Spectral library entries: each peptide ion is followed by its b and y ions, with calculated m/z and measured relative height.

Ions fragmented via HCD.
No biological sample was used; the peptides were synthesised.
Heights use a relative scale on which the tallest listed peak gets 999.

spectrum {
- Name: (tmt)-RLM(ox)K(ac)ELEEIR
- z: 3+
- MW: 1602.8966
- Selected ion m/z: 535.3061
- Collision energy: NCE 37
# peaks
175.119 [589] "y1"
193.639 [60] "b1++"
250.181 [30] "b2++"
288.203 [999] "y2"
417.246 [170] "y3"
473.273 [90] "b5++"
529.815 [70] "b6++"
546.288 [290] "y4"
594.336 [120] "b7++"
646.391 [130] "b3"
658.858 [160] "b8++"
659.372 [529] "y5"
788.415 [180] "y6"
958.520 [60] "y7"
}

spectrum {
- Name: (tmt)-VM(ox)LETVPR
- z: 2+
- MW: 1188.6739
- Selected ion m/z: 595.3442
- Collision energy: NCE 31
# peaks
175.119 [330] "y1"
272.172 [510] "y2"
329.239 [606] "b1"
371.240 [96] "y3"
472.288 [999] "y4"
476.274 [138] "b2"
589.358 [138] "b3"
601.330 [138] "y5"
714.414 [308] "y6"
718.401 [478] "b4"
819.448 [542] "b5"
861.450 [287] "y7"
918.517 [659] "b6"
1015.570 [64] "b7"
}

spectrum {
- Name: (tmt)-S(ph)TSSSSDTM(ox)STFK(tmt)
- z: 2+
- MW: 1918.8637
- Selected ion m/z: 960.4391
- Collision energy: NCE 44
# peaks
376.276 [999] "y1"
397.169 [150] "b1"
523.344 [500] "y2"
624.392 [330] "y3"
711.424 [200] "y4"
}

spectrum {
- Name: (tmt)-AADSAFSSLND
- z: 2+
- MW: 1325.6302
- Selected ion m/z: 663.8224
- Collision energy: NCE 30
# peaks
134.045 [40] "y1"
248.088 [320] "y2"
301.207 [60] "b1"
361.172 [50] "y3"
372.244 [40] "b2"
487.271 [120] "b3"
574.303 [140] "b4"
645.341 [999] "b5"
792.409 [300] "b6"
879.441 [200] "b7"
966.473 [230] "b8"
1079.557 [70] "b9"
}

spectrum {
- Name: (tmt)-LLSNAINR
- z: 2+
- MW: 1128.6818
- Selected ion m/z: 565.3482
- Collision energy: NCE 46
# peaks
175.119 [769] "y1"
289.162 [110] "y2"
343.254 [639] "b1"
402.246 [80] "y3"
456.338 [390] "b2"
473.283 [90] "y4"
543.370 [380] "b3"
587.326 [80] "y5"
657.413 [999] "b4"
674.358 [160] "y6"
728.450 [390] "b5"
787.442 [190] "y7"
841.534 [20] "b6"
}

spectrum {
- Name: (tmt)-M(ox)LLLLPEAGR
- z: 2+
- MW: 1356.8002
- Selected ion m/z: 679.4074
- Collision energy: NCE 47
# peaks
175.119 [799] "y1"
232.140 [150] "y2"
303.178 [999] "y3"
377.206 [210] "b1"
432.220 [40] "y4"
490.290 [120] "b2"
529.273 [420] "y5"
603.374 [130] "b3"
642.357 [130] "y6"
716.458 [60] "b4"
755.441 [100] "y7"
829.542 [20] "b5"
868.525 [80] "y8"
981.609 [100] "y9"
}

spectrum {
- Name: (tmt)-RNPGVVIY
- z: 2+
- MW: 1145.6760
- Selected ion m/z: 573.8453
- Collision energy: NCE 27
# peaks
182.081 [110] "y1"
295.165 [190] "y2"
327.698 [60] "b4++"
377.232 [300] "b5++"
386.271 [30] "b1"
426.766 [999] "b6++"
483.308 [919] "b7++"
500.314 [100] "b2"
647.376 [70] "y6"
654.388 [30] "b4"
753.457 [280] "b5"
852.525 [500] "b6"
965.609 [90] "b7"
}

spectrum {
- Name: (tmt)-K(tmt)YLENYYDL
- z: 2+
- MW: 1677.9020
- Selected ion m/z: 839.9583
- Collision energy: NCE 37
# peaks
132.102 [20] "y1"
247.129 [50] "y2"
410.192 [10] "y3"
496.813 [410] "b4++"
553.834 [999] "b5++"
587.428 [110] "b1"
635.366 [310] "b6++"
716.897 [50] "b7++"
750.491 [60] "b2"
774.411 [240] "b8++"
863.576 [50] "b3"
992.618 [60] "b4"
1106.661 [130] "b5"
1269.724 [20] "b6"
}

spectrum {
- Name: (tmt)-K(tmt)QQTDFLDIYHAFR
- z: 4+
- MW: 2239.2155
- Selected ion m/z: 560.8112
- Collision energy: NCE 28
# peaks
175.119 [30] "y1"
265.645 [270] "y4++"
294.218 [10] "b1++"
322.187 [50] "y2"
347.177 [180] "y5++"
358.247 [20] "b2++"
393.224 [260] "y3"
403.719 [280] "y6++"
422.276 [30] "b3++"
461.233 [40] "y7++"
472.800 [20] "b4++"
517.775 [20] "y8++"
530.283 [500] "y4"
591.309 [40] "y9++"
603.848 [350] "b6++"
616.673 [70] "b11+++"
640.352 [40] "b12+++"
660.390 [80] "b7++"
689.375 [10] "b13+++"
693.347 [220] "y5"
717.903 [999] "b8++"
774.445 [330] "b9++"
806.431 [30] "y6"
855.977 [130] "b10++"
921.458 [60] "y7"
}

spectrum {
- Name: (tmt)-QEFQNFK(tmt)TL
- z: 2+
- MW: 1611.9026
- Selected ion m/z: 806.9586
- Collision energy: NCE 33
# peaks
358.229 [589] "b1"
487.271 [629] "b2"
590.407 [300] "y3"
634.340 [300] "b3"
690.887 [999] "b7++"
737.476 [210] "y4"
741.411 [699] "b8++"
762.398 [410] "b4"
851.519 [350] "y5"
876.441 [280] "b5"
979.577 [270] "y6"
1023.510 [240] "b6"
1126.646 [519] "y7"
1255.688 [330] "y8"
}

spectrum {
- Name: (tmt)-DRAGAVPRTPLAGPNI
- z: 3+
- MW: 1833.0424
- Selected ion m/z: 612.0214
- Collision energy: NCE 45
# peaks
132.102 [307] "y1"
246.145 [292] "y2"
251.153 [507] "b2++"
286.671 [46] "b3++"
315.182 [138] "b4++"
343.198 [307] "y3"
345.197 [692] "b1"
350.701 [307] "b5++"
400.235 [676] "b6++"
448.761 [200] "b7++"
471.256 [15] "y5"
501.298 [215] "b2"
518.301 [999] "y10++"
526.812 [430] "b8++"
567.835 [31] "y11++"
572.335 [31] "b3"
577.336 [61] "b9++"
584.340 [15] "y6"
603.354 [123] "y12++"
625.862 [138] "b10++"
629.357 [61] "b4"
631.864 [15] "y13++"
681.393 [31] "y7"
682.404 [353] "b11++"
700.394 [169] "b5"
717.923 [338] "b12++"
746.433 [707] "b13++"
782.441 [430] "y8"
794.960 [61] "b14++"
799.462 [292] "b6"
851.981 [92] "b15++"
896.515 [31] "b7"
1035.595 [123] "y10"
}

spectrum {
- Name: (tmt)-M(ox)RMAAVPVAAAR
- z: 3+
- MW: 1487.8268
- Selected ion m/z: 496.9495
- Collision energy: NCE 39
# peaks
175.119 [440] "y1"
246.156 [30] "y2"
267.157 [30] "b2++"
292.679 [290] "y6++"
317.193 [60] "y3"
368.196 [10] "b4++"
388.230 [410] "y4"
403.714 [50] "b5++"
453.249 [110] "b6++"
487.299 [230] "y5"
501.775 [50] "b7++"
551.309 [70] "b8++"
556.821 [170] "y11++"
584.352 [999] "y6"
586.828 [100] "b9++"
622.346 [30] "b10++"
683.420 [60] "y7"
754.457 [60] "y8"
806.421 [20] "b5"
825.494 [80] "y9"
905.490 [20] "b6"
956.535 [50] "y10"
}

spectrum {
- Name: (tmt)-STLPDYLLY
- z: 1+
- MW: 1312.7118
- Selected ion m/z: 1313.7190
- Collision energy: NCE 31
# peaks
295.165 [20] "y2"
317.202 [110] "b1"
418.250 [460] "b2"
531.334 [889] "b3"
628.387 [20] "b4"
743.414 [999] "b5"
783.392 [50] "y6"
896.476 [10] "y7"
906.477 [609] "b6"
1019.561 [619] "b7"
1132.645 [340] "b8"
}

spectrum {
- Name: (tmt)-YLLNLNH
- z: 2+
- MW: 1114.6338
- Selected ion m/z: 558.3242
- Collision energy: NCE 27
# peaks
156.077 [999] "y1"
270.120 [340] "y2"
383.204 [70] "y3"
393.234 [50] "b1"
497.247 [30] "y4"
506.318 [110] "b2"
610.331 [20] "y5"
619.402 [140] "b3"
723.415 [20] "y6"
733.445 [340] "b4"
846.529 [370] "b5"
960.572 [639] "b6"
}